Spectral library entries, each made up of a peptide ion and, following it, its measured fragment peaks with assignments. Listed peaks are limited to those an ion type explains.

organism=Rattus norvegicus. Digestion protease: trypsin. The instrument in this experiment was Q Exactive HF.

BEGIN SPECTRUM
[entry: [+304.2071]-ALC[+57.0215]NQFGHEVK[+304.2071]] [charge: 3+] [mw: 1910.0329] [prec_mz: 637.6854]
#mz INTENSITY annotation
110.071 100.00 immonium H
120.081 24.00 immonium F
167.093 17.08 internal GH-CO
195.088 15.76 internal GH
267.109 9.20 internal HE
275.081 6.48 internal C[+57.0215]N
305.214 15.22 tag ion
324.131 9.89 internal GHE
376.252 32.08 b1
451.320 71.88 y1
489.335 48.19 b2
550.389 60.74 y2
649.366 39.18 b3
661.420 10.66 y3-H2O
679.431 63.23 y3
763.409 41.77 b4
816.489 44.04 y4
863.469 14.06 a5
873.511 47.46 y5
891.468 46.31 b5
1010.541 8.23 a6
1020.581 15.41 y6
1038.538 24.17 b6
1078.533 8.34 b7-NH3
1095.558 49.10 b7
1204.622 29.05 a8
1232.617 27.10 b8
1333.665 10.88 a9
1344.632 5.71 b9-NH3
1361.660 41.04 b9
1422.716 9.66 y9
1460.728 8.34 b10
1535.793 7.84 y10
1911.039 47.29 p
END SPECTRUM
Chance of being right: 99%

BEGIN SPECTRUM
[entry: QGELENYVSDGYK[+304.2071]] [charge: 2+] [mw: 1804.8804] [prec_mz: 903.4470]
#mz INTENSITY annotation
136.076 5.15 immonium Y
168.077 4.45 b2-H2O
169.061 4.69 b2-NH3
186.087 9.47 b2
243.134 11.41 internal EL
244.093 4.21 internal EN
250.119 4.22 internal NY-CO
278.114 4.51 internal NY
297.119 8.84 b3-H2O
298.103 14.71 b3-NH3
300.155 3.12 internal GEL
305.214 5.42 tag ion
315.130 26.61 b3
357.177 7.18 internal LEN
407.156 4.08 internal ENY
410.203 6.85 b4-H2O
411.187 17.50 b4-NH3
428.213 3.37 b4
451.320 39.70 y1
520.238 3.13 internal LENY
539.246 6.51 b5-H2O
540.230 9.50 b5-NH3
557.257 6.30 b5
614.383 12.37 y2
653.289 5.15 b6-H2O
654.273 9.78 b6-NH3
671.405 61.08 y3
786.431 27.08 y4
816.352 6.77 b7-H2O
817.336 25.78 b7-NH3
855.453 6.81 y5-H2O
873.463 100.00 y5
915.421 3.00 b8-H2O
954.522 4.30 y6-H2O
972.532 50.20 y6
1117.479 3.30 b10-H2O
1135.596 20.14 y7
1249.639 15.73 y8
1378.681 7.79 y9
END SPECTRUM
Chance of being right: 99%

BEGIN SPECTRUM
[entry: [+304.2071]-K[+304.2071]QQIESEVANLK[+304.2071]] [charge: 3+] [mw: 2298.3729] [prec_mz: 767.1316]
#mz INTENSITY annotation
305.215 28.16 tag ion
451.320 79.84 y1
564.405 16.16 y2
661.901 10.50 b6(2+)
678.448 33.09 y3
737.518 11.42 b1
749.485 31.72 y4
848.555 12.38 y5
965.638 8.29 a3
993.634 23.38 b3
1064.629 29.19 y7
1078.725 9.23 a4
1106.718 15.63 b4
1193.673 12.40 y8
1235.761 22.04 b5
1423.842 13.11 a7
1434.813 17.76 y10
1451.838 65.44 b7
1550.903 30.80 b8
1621.948 25.09 b9
1735.981 23.25 b10
2299.392 100.00 p
END SPECTRUM
Chance of being right: 99%

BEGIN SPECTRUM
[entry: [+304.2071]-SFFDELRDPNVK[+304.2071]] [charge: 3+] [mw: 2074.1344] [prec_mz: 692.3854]
#mz INTENSITY annotation
120.081 21.34 immonium F
305.215 8.30 tag ion
392.246 5.86 b1
451.320 34.84 y1
539.315 4.50 b2
550.389 5.83 y2
761.484 27.38 y4
801.410 20.69 b4
876.513 3.48 y5
930.452 16.02 b5
1043.537 3.38 b6
1145.696 13.91 y7
1199.639 4.55 b7
1274.739 17.85 y8
1297.637 4.79 b8-NH3
1314.666 27.77 b8
1525.768 6.80 b10
2075.145 100.00 p
END SPECTRUM
Chance of being right: 99%